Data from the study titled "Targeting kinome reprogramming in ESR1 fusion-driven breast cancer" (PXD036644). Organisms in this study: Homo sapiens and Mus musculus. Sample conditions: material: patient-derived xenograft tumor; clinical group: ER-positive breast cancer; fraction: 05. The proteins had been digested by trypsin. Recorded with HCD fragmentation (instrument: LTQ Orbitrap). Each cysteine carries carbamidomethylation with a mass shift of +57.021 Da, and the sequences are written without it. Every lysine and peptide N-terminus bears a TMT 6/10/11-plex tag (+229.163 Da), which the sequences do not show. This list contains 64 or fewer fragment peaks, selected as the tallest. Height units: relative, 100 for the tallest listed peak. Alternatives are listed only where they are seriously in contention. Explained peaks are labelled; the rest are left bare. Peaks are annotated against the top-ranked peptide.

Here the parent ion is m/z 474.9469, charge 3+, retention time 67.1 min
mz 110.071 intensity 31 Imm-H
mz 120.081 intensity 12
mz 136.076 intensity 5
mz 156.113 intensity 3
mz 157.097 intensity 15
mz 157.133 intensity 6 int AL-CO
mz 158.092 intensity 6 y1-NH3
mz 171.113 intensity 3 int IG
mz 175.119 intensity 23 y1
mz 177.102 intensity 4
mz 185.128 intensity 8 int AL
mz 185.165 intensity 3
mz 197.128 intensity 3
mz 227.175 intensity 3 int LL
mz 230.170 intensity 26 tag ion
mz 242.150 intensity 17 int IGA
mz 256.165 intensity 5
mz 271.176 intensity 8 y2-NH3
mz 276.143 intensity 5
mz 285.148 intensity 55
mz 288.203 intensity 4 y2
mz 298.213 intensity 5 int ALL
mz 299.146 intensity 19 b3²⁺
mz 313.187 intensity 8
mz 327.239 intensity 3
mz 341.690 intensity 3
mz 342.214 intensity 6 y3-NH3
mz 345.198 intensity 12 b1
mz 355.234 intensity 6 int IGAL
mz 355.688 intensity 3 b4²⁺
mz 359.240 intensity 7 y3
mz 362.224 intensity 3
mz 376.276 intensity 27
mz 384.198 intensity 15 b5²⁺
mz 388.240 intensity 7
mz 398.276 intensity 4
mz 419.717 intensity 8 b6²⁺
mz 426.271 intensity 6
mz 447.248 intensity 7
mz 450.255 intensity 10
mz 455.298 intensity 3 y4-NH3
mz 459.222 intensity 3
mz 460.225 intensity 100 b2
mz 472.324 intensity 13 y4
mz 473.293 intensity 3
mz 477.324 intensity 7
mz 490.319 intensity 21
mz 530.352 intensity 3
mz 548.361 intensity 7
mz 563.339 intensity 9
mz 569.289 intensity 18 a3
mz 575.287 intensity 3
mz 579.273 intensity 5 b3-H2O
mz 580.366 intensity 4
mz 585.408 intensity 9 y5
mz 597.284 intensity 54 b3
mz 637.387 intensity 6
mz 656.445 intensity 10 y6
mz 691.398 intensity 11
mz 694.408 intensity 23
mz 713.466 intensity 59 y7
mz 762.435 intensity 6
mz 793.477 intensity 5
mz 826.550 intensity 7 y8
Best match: DDHIGALLALR (firm)
Molecular formula: C60[13C]4H108N17[15N]O18 | Calculated monoisotopic mass: 1421.8194 Da | Error: -0.3 ppm | Intensity explained: 62% | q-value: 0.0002 | Source protein: Exocyst complex component 3 (Exoc3, Q6KAR6) | Protein's organism: Mus musculus